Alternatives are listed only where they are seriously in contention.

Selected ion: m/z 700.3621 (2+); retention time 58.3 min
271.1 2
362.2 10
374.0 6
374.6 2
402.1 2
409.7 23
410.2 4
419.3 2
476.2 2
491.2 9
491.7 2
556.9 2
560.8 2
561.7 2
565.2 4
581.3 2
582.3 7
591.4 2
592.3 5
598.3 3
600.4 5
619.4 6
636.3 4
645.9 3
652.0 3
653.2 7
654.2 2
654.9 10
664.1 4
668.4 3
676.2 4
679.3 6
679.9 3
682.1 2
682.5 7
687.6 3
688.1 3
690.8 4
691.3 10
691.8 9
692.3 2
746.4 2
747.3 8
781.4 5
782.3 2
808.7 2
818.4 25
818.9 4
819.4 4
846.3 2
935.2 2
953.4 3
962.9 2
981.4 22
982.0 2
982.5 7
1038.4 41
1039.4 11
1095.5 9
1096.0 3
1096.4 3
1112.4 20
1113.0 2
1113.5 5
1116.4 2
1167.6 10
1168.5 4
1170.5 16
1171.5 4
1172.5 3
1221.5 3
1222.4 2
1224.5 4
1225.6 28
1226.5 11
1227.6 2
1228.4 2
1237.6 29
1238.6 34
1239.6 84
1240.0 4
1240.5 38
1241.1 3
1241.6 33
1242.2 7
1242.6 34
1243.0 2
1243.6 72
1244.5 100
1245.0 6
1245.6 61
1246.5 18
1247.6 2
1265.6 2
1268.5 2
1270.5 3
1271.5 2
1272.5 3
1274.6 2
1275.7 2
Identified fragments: 419.3 is y(3) +MIR, 582.3 is y(4) +Y, 653.2 is y(5) +A, 781.4 is y(6) +Q, 1038.4 is y(8) +PC(+57.02), 362.2 is b(1) +(+304.21)-G, 619.4 is b(3) +PC(+57.02), 747.3 is b(4) +Q, 818.4 is b(5) +A, 981.4 is b(6) +Y, 1112.4 is b(7) +M, 1225.6 is b(8) +I, 565.2 is y(4)-NH3, 636.3 is y(5)-NH3, 1095.5 is b(7)-NH3, 591.4 is a(3), 953.4 is a(6), 691.3 is precursor-H2O(2+), 654.2 is y(5) iso1, 782.3 is y(6) iso1, 1039.4 is y(8) iso1, 1226.5 is b(8) iso1
Peptide candidates: {"(+304.21)-GPC(+57.02)QAYMIR": "secure, 99%"}
Molecular formula: C54[13C]7H99N15[15N]2O16S2
Theoretical neutral mass: 1398.7073 Da
Precursor mass error: +1.7 ppm
Cleavages seen: 7 of 8
Source protein: Serine peptidase inhibitor, Kunitz type 3 (SPINT3, G7N4Q1)
Measured neutral mass: 1398.710 Da
Order not shown by the fragments: P2-C3

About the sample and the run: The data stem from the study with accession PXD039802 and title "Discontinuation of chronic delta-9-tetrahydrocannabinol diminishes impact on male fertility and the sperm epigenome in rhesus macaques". The sample analysed here came from Macaca mulatta. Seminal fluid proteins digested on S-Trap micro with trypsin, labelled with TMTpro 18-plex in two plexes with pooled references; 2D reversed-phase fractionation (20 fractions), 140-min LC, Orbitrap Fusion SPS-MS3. The peptides come from proteins digested with trypsin. Spectrometer: Orbitrap Fusion. Fragment tolerance: 0.5 m/z.